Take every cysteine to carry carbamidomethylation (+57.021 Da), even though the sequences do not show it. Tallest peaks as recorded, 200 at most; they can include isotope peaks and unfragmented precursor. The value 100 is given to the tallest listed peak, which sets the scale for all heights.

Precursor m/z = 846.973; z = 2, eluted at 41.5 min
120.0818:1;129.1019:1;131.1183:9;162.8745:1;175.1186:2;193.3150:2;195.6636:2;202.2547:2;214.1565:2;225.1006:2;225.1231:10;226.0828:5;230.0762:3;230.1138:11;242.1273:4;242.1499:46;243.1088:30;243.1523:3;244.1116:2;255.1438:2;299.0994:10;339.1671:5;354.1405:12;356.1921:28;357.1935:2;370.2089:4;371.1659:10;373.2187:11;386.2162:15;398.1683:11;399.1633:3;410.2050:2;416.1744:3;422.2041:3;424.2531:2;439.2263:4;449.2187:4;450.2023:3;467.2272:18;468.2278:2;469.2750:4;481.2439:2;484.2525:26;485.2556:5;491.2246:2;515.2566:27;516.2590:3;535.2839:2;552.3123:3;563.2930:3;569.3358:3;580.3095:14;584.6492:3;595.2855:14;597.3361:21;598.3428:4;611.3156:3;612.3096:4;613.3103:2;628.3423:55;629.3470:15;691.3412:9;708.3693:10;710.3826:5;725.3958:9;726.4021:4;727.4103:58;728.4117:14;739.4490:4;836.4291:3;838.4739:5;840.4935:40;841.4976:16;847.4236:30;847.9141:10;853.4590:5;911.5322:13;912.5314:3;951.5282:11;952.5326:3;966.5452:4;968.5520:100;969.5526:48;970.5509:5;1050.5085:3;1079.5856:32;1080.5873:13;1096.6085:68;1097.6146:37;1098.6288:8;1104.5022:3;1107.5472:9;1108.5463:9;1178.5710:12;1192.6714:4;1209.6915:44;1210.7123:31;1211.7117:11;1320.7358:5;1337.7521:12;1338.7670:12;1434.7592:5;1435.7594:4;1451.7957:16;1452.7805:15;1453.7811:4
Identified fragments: 214.1565 a2, 225.1231 b2-NH3, 230.1138 y2, 242.1499 b2, 243.1088 int. QN, 243.1523 b2 iso1, 244.1116 int. QN iso1, 339.1671 b3-NH3, 356.1921 b3, 357.1935 b3 iso1, 370.2089 int. QLQ, 371.1659 int. QNQ, 386.2162 y3, 467.2272 b4-NH3, 468.2278 b4-NH3 iso1, 484.2525 b4, 485.2556 b4 iso1, 515.2566 y4, 516.2590 y4 iso1, 580.3095 b5-NH3, 597.3361 b5, 598.3428 b5 iso1, 611.3156 y5-NH3, 628.3423 y5, 629.3470 y5 iso1, 708.3693 b6-NH3, 710.3826 y6-NH3, 725.3958 b6, 726.4021 b6 iso1, 727.4103 y6, 728.4117 y6 iso1, 836.4291 b8-NH3, 840.4935 y7, 841.4976 y7 iso1, 853.4590 b8, 911.5322 y8, 912.5314 y8 iso1, 951.5282 y9-NH3, 952.5326 y9-NH3 iso1, 966.5452 b9, 968.5520 y9, 969.5526 y9 iso1, 970.5509 y9 iso2, 1079.5856 y10-NH3, 1080.5873 y10-NH3 iso1, 1096.6085 y10, 1097.6146 y10 iso1, 1192.6714 y11-NH3, 1209.6915 y11, 1320.7358 y12-NH3, 1337.7521 y12, 1338.7670 y12 iso1, 1434.7592 y13-NH3, 1435.7594 y13-NH3 iso1, 1451.7957 y13
Interpretation: LQNQLQGAIVIERPN (firm)
Modifications: none | Molecular formula: C73H125N23O23 | Source protein: Vacuolar protein sorting-associated protein 4B (VPS4B, O75351) | Protein positions: 116-130 | Neutral mass: 1691.931 Da | Residues whose order the peaks leave open: L1-Q2, P14-N15

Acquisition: Material from Homo sapiens was analysed. The peptide ions were fragmented by HCD.